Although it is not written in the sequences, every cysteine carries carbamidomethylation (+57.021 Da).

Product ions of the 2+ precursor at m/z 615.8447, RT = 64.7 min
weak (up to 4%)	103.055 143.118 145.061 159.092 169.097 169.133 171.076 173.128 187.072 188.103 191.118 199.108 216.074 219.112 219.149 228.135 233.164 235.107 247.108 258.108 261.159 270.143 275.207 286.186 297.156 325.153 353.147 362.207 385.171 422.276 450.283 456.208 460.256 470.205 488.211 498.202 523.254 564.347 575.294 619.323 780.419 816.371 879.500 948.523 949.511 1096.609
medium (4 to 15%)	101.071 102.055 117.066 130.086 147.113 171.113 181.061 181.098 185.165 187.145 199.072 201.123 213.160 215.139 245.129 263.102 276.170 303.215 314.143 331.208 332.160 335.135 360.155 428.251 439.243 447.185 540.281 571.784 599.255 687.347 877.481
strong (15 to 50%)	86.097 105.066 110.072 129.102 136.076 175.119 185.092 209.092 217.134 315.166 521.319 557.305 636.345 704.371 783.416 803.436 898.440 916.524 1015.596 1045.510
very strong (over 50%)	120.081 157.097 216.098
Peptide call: SQVLVFPEGVR (confident)
Modified residues: none | Elemental formula: C56H91N15O16 | Precursor error: -1.6 ppm | Backbone bonds with an ion: 8 of 10 | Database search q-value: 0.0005 | Protein: Calx-beta domain-containing protein (DPMN_033043, A0A9D4M330) | Organism: Dreissena polymorpha | Observed mass: 1229.675 Da | Residues the ladder does not order: S1-Q2, G9-V10
Annotation: imm. L/I = 86.097, imm. Q = 101.071, imm. E = 102.055, imm. F = 120.081, int GV-CO = 129.102, int GV = 157.097, y1 = 175.119, int VL-CO = 185.165, int EG = 187.072, a2 = 188.103, b2-NH3 = 199.072, int VL = 213.160, b2 = 216.098, int FP-CO = 217.134, int QV = 228.135, int FP = 245.129, b3-H2O = 297.156, b3 = 315.166, y3 = 331.208, b4 = 428.251, y4 = 460.256, y5-NH3 = 540.281, y5 = 557.305, y6-NH3 = 687.347, y6 = 704.371, y7 = 803.436, y8 = 916.524, y9 = 1015.596
Probably co-isolated: SPFDFDAFKR, charge 2, m/z 615.30; its peaks: b2 = 185.092, y2 = 303.215, b3 = 332.160, b4 = 447.185, y3 = 450.283, y4 = 521.319, y5 = 636.345, y6 = 783.416, y7 = 898.440, y8 = 1045.510

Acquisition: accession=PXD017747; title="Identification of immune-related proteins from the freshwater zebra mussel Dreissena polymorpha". Taxon: Dreissena polymorpha. The proteins had been digested by trypsin. Instrument used: Q Exactive HF.